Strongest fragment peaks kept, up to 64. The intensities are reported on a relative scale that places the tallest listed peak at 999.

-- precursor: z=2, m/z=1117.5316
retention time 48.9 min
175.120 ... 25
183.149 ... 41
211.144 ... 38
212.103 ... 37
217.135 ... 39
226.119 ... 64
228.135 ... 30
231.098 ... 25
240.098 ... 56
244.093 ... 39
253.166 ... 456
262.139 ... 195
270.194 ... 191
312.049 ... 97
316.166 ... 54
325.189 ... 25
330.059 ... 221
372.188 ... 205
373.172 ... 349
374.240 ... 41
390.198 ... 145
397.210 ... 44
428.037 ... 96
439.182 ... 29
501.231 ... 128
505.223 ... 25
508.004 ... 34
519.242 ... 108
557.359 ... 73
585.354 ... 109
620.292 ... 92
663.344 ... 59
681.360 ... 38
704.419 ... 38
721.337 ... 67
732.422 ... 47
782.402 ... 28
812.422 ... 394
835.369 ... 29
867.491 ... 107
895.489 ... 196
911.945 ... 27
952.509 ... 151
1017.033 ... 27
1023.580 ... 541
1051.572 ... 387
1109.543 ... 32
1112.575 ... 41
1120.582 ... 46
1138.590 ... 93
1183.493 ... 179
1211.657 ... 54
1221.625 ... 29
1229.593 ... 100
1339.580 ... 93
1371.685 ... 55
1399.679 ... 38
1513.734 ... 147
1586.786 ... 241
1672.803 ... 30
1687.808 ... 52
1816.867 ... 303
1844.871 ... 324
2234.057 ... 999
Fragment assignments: {"231.098": "internal-TE", "244.093": "internal-QD", "253.166": "b2-NH3", "262.139": "y2", "270.194": "b2", "316.166": "internal-PFA", "372.188": "y3-H2O", "373.172": "y3-NH3", "390.198": "y3", "501.231": "y4-H2O", "519.242": "y4", "557.359": "a5", "585.354": "b5", "620.292": "y5", "721.337": "y6", "732.422": "b6", "835.369": "y7", "867.491": "a7", "895.489": "b7", "952.509": "b8", "1023.580": "a9", "1051.572": "b9", "1120.582": "b10-H2O", "1138.590": "b10", "1183.493": "y10", "1221.625": "b11-H2O", "1339.580": "y12", "1371.685": "a12", "1399.679": "b12", "1513.734": "b13", "1816.867": "a16", "1844.871": "b16", "2234.057": "precursor"}
Peptide matches:
1. IRPFAFYGVSTC[+57.0215]NTTEQDK, 99%
Modified residues: carbamidomethylation on C12 | Elemental formula: C98H148N26O32S | Calculated mass: 2233.0474 Da | Backbone bonds with an ion: 13 of 18 | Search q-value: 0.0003 | Measured neutral mass: 2233.049 Da

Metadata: The enzyme used for digestion was trypsin.